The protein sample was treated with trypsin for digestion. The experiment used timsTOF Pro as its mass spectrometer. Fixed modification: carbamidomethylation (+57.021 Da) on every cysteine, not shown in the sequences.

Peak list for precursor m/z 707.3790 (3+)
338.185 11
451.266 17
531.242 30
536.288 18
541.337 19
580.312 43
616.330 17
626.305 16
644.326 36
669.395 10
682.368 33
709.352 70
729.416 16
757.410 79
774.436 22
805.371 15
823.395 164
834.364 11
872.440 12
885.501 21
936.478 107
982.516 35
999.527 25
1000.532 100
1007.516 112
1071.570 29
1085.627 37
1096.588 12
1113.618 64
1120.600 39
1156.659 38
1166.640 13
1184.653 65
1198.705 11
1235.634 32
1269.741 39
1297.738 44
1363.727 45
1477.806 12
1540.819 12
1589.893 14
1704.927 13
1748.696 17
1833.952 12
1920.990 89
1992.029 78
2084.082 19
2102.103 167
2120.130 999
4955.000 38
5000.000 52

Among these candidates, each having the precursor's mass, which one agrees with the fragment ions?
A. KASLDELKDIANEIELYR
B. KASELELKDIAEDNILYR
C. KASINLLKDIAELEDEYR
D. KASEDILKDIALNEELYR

Pick D, KASEDILKDIALNEELYR.

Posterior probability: 0.99
Peak annotations:
338.185  y2
451.266  y3
531.242  b5
580.312  y4
616.330  a6
644.326  b6
682.368  y11^2
709.352  y5
729.416  a7
757.410  b7
823.395  y6
885.501  b8
936.478  y7
982.516  b9-18
1000.532  b9
1007.516  y8
1085.627  a10
1096.588  b10-17
1113.618  b10
1120.600  y9
1156.659  a11
1166.640  b11-18
1184.653  b11
1235.634  y10
1269.741  a12
1297.738  b12
1363.727  y11
1540.819  b14
1589.893  y13
1704.927  y14
1833.952  y15
1920.990  y16
1992.029  y17
2120.130  precursor